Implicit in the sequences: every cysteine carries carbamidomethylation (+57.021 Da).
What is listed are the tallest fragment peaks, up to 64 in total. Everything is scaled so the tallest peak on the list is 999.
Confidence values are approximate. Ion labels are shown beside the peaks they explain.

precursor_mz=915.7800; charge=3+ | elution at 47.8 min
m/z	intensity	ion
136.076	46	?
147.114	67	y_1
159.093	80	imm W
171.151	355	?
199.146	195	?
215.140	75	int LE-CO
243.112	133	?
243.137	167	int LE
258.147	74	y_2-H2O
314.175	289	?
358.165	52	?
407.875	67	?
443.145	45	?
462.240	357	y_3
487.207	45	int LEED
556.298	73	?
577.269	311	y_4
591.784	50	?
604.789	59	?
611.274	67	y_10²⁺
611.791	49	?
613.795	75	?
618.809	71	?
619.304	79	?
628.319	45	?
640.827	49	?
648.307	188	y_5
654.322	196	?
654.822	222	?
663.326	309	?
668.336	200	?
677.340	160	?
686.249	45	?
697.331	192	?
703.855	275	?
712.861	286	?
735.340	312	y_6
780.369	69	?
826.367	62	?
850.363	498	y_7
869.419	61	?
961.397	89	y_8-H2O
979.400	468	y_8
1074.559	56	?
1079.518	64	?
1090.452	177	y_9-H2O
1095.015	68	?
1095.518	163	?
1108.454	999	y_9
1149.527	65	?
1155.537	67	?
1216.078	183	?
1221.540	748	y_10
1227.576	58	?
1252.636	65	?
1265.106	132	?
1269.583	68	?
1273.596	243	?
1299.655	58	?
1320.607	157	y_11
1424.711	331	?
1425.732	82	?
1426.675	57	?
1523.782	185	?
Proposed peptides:
1. [+42.0106]-QLVLDKKQEETAVLEEDSADWEK (prob. 85%)
2. other (prob. 15%)
Formula: C119H189N29O45; Bonds covered: 10 of 22; Species: Homo sapiens; Neutral mass: 2744.318 Da; Order taken from the database: Q1-A12, W21-E22

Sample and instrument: The material is from Homo sapiens. The experiment used HCD for fragmentation.